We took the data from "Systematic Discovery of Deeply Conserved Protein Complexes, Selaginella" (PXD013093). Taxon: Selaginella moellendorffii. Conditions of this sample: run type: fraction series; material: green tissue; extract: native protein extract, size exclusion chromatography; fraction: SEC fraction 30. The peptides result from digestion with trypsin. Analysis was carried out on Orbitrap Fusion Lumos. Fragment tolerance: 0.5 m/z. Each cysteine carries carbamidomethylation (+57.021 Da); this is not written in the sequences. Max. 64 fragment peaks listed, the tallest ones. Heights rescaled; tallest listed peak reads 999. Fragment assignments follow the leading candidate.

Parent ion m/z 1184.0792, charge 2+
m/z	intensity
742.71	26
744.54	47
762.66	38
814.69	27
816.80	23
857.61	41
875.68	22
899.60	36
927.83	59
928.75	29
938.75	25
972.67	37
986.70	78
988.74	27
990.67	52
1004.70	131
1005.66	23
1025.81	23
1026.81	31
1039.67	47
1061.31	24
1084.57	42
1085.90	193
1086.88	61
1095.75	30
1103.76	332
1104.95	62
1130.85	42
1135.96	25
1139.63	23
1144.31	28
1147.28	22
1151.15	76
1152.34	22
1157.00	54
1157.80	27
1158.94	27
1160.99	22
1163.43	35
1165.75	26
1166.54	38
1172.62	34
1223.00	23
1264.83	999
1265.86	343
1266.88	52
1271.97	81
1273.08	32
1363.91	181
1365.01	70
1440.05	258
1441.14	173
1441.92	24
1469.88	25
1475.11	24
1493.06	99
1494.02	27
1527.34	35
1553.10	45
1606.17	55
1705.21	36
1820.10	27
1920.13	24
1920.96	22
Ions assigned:
b7-H2O	744.54
b7	762.66
b8-H2O	857.61
b8	875.68
b9-H2O	986.70
b9	1004.70
b9 M+1	1005.66
y10	1039.67
b10-H2O	1085.90
b10-H2O M+1	1086.88
b10	1103.76
b10 M+1	1104.95
y12	1264.83
y12 M+1	1265.86
y13	1363.91
y13 M+1	1365.01
y14	1493.06
y14 M+1	1494.02
y16	1705.21
y17	1820.10
b19	1920.13
b19 M+1	1920.96
Proposed peptide: DAFTLDVLEVPQGSGSGFVWDK
Certainty: strong, 90%
Other candidates: none
Monoisotopic mass: 2366.1430 Da | Mass error: +0.3 ppm | Intensity explained: 61% | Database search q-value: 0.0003 | Precursor neutral mass: 2366.144 Da